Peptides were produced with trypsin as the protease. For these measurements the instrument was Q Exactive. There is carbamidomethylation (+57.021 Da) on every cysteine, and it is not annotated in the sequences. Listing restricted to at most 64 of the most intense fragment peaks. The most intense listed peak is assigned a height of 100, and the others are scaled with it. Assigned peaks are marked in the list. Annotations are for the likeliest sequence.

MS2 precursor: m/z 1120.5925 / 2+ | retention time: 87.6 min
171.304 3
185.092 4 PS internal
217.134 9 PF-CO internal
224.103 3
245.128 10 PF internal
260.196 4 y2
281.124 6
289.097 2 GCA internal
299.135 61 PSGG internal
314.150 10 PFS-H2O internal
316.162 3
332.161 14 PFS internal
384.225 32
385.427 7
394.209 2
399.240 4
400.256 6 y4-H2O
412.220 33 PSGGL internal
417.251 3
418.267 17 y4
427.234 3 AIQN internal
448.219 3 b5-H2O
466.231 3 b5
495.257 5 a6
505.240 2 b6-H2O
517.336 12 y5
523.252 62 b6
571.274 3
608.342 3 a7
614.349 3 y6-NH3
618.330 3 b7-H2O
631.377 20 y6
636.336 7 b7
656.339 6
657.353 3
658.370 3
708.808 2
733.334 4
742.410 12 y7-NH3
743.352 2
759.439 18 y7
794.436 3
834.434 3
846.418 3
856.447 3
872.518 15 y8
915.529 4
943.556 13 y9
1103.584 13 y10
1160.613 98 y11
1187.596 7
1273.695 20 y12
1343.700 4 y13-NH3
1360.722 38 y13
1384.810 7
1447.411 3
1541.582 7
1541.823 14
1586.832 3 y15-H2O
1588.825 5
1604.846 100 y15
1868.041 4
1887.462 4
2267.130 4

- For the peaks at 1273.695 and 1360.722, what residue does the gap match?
  The spacing comes out at 87.027. That corresponds to serine (S), residue mass 87.032.

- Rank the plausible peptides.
  (-17.03)-QIPSGGLPFSIGCAIQNVGTLK
Confidence in the match: secure